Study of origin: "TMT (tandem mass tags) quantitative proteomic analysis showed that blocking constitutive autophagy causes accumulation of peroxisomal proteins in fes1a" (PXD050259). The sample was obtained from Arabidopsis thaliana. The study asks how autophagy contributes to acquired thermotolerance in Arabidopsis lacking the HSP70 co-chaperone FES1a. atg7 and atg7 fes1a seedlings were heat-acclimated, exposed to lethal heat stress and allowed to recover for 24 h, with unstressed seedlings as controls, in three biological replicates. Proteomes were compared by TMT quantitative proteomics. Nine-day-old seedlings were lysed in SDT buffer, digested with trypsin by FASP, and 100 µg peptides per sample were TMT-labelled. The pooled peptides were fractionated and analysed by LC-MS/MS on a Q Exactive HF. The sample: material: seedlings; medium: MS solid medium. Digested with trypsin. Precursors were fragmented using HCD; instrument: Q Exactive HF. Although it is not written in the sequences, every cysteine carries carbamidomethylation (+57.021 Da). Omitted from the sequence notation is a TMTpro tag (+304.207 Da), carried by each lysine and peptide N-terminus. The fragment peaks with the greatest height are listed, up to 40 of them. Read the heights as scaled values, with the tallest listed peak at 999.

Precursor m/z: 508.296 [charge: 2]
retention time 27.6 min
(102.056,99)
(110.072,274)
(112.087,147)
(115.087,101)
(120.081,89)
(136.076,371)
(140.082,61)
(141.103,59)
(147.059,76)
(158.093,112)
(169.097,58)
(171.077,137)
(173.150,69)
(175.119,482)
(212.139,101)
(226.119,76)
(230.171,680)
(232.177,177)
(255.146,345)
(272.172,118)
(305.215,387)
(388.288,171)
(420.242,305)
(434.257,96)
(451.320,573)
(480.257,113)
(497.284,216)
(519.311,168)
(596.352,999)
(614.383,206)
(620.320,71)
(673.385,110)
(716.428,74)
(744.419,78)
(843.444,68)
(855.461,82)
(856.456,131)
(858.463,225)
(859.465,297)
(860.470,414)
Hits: {"DVPGAPR": "almost certain"}
Elemental formula: C38[13C]7H75N11[15N]2O13
Monoisotopic mass: 1014.5783 Da
Intensity explained: 44%
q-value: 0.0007
Measured neutral mass: 1014.577 Da
Peak assignments: 112.087 -> imm(R-NH3), 158.093 -> y(1)-NH3, 175.119 -> y(1), 226.119 -> int(PGA), 255.146 -> y(2)-NH3, 272.172 -> y(2), 305.215 -> whole tag, 420.242 -> b(1), 480.257 -> y(5)-NH3, 497.284 -> y(5), 519.311 -> b(2), 596.352 -> y(6), 673.385 -> b(4), 716.428 -> a(5), 744.419 -> b(5)